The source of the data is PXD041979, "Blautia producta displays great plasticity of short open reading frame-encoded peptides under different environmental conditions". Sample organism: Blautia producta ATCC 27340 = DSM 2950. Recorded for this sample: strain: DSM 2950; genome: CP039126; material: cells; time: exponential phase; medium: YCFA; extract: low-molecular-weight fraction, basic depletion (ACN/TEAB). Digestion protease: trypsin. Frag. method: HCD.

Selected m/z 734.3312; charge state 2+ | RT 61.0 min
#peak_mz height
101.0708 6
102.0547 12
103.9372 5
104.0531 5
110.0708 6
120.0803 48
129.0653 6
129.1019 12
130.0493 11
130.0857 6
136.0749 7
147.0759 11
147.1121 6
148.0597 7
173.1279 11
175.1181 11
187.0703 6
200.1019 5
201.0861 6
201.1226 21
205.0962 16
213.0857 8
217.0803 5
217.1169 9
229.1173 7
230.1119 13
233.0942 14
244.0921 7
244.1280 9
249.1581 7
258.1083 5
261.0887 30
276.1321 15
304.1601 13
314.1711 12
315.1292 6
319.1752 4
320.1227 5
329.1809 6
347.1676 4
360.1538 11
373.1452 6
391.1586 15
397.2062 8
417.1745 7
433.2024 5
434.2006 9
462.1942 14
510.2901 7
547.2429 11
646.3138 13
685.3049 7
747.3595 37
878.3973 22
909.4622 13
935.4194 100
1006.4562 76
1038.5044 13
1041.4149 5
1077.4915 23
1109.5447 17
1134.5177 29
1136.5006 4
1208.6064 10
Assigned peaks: 101.0708 int. GA-28; 102.0547 immonium E; 104.0531 immonium M; 120.0803 immonium F; 129.0653 int. GA; 173.1279 int. TV-28; 175.1181 y(1); 187.0703 b(2); 200.1019 int. GAA; 201.1226 int. TV; 205.0962 int. FG; 233.0942 int. MT; 244.0921 int. NE; 276.1321 int. FGA; 304.1601 y(2); 320.1227 int. DFG; 347.1676 int. FGAA; 373.1452 b(4)-18; 391.1586 b(4); 433.2024 y(3); 434.2006 a(5); 462.1942 b(5); 547.2429 y(4); 646.3138 y(5); 747.3595 y(6); 878.3973 y(7); 935.4194 y(8); 1006.4562 y(9); 1077.4915 y(10); 1134.5177 y(11)
Candidate: ADFGAAGMTVNEER, very strong, 99%
Formula: C60H94N18O23S | Bond coverage: 12 of 13 | Observed mass: 1466.648 Da
Another precursor seems to contribute: MEVAEGDQVIYSK, charge 2, m/z 734.85; its peaks: 147.1121 y(1); 261.0887 b(2); 360.1538 b(3); 397.2062 y(3); 510.2901 y(4); 909.4622 y(8); 1038.5044 y(9); 1109.5447 y(10); 1208.6064 y(11)